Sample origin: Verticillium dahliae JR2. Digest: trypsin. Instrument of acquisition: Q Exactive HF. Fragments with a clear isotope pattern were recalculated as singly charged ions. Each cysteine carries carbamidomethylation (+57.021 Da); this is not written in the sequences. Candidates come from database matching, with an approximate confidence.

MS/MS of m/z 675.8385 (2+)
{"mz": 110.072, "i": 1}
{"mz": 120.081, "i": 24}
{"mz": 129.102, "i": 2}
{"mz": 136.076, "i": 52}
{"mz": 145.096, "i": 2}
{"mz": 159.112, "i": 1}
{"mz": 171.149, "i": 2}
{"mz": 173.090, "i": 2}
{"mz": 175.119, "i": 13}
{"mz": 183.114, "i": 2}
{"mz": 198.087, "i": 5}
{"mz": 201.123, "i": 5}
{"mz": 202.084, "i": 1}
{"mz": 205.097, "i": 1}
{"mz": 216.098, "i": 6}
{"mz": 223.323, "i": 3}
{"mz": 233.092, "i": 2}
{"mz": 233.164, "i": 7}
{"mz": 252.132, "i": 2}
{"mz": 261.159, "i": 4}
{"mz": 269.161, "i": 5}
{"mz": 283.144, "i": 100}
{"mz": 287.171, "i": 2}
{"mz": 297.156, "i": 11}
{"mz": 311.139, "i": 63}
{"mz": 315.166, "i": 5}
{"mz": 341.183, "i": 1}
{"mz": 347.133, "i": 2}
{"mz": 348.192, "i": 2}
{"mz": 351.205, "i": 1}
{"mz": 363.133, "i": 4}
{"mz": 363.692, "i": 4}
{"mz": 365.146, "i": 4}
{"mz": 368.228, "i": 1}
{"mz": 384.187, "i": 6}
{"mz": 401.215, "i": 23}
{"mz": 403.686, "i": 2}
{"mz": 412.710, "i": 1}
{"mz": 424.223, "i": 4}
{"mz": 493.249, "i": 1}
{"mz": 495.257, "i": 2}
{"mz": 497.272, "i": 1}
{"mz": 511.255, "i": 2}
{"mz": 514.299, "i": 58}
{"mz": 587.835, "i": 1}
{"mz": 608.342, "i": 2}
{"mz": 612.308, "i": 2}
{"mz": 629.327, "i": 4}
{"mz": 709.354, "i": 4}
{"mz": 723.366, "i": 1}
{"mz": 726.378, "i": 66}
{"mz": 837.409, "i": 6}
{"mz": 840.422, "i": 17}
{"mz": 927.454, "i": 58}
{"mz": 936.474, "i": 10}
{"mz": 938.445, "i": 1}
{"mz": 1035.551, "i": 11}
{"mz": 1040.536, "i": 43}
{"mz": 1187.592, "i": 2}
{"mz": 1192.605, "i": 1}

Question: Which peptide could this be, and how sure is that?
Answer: YFISNPDLPER, confident, 99%

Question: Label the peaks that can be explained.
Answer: {"120.081": "immonium F", "136.076": "immonium Y", "175.119": "y1", "183.114": "internal-IS-H2O", "201.123": "internal-IS", "202.084": "internal-SN", "233.164": "internal-FI-CO", "261.159": "internal-FI", "283.144": "a2", "311.139": "b2", "315.166": "y5²⁺", "348.192": "internal-FIS", "363.692": "y6²⁺", "384.187": "y3-NH3", "401.215": "y3", "424.223": "b3", "493.249": "b4-H2O", "497.272": "y4-NH3", "511.255": "b4", "514.299": "y4", "629.327": "y5", "709.354": "y6-NH3", "726.378": "y6", "840.422": "y7", "927.454": "y8", "1040.536": "y9"}

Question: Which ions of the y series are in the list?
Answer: y1, y3, y4, y5, y6, y7, y8 and y9.